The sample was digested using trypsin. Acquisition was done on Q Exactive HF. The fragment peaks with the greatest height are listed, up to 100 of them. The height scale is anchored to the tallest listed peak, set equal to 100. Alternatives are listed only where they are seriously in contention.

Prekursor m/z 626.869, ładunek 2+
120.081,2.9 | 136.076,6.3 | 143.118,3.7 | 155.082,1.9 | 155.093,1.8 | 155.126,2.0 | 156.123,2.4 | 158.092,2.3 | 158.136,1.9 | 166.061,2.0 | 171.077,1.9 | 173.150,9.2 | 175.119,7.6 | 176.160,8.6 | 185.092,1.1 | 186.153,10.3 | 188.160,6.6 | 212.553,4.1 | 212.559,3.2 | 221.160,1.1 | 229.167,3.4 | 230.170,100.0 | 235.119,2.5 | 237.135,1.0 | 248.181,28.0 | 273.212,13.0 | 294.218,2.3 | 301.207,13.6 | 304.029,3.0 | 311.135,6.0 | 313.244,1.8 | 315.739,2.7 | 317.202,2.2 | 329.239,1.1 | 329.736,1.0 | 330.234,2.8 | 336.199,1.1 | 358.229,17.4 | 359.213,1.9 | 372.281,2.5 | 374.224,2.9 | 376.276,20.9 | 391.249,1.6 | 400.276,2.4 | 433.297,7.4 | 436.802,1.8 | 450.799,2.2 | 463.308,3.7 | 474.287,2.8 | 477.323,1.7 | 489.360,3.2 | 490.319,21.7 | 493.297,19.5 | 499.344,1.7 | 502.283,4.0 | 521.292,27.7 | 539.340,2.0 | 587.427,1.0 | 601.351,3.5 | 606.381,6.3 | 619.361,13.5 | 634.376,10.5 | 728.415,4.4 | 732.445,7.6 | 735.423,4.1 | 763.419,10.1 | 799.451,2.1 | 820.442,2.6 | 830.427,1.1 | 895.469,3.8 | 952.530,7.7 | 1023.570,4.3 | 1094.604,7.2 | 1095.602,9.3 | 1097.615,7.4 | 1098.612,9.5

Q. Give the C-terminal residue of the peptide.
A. K = lysine.

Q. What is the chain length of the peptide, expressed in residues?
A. Residues: 8.

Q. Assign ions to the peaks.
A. 376.276 is y1 +K(+229.16), 433.297 is y2 +G, 490.319 is y3 +G, 619.361 is y4 +E, 732.445 is y5 +L, 952.530 is y7 +GY, 301.207 is b1 +(+229.16)-A, 358.229 is b2 +G, 521.292 is b3 +Y, 634.376 is b4 +L, 763.419 is b5 +E, 820.442 is b6 +G, 601.351 is y4-H2O, 273.212 is a1, 330.234 is a2, 493.297 is a3, 606.381 is a4, 735.423 is a5, 136.076 is immonium Y, 230.170 is tag ion

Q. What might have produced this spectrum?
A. (+229.16)-AGYLEGGK(+229.16) (99%)